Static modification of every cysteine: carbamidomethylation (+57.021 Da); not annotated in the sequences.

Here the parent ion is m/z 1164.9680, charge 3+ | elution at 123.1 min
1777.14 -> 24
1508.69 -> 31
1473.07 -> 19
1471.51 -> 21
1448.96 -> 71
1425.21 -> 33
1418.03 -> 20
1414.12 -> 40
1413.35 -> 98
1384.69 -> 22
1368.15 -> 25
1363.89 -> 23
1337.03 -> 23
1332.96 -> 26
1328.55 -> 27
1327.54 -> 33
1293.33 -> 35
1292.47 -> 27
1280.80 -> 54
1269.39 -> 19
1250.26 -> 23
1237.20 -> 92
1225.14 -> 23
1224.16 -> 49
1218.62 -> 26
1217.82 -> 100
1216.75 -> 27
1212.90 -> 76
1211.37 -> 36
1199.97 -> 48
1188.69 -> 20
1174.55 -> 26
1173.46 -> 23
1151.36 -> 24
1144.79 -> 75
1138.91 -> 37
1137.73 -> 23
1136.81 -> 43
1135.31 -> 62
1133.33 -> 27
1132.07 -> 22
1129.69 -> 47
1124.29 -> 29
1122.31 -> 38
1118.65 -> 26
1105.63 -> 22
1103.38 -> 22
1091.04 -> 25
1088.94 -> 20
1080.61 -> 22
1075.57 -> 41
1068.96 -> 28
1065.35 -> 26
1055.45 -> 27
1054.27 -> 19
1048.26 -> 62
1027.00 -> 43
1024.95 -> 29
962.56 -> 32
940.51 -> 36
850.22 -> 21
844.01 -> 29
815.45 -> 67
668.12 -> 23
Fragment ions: 815.45 -> y8, 962.56 -> y9, 1024.95 -> b19++, 1054.27 -> y19++, 1075.57 -> y10, 1088.94 -> b20++ or y31-H2O+++, 1151.36 -> b22-H2O++, 1174.55 -> y11, 1211.37 -> y22++, 1368.15 -> b26++, 1384.69 -> y25++, 1413.35 -> y26++, 1418.03 -> b27++, 1448.96 -> y27++
Assignment: LPDSALAGLAYSNLVYDWVKAAVLFGVVNTVAR 90%
Calculated monoisotopic mass: 3491.8817 Da
Precursor mass error: +0.1 ppm
Explained intensity: 23%
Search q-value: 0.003

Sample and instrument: Digestion was done with trypsin. Peptide fragmentation: CID. Fragment m/z values are accurate only to about 0.5.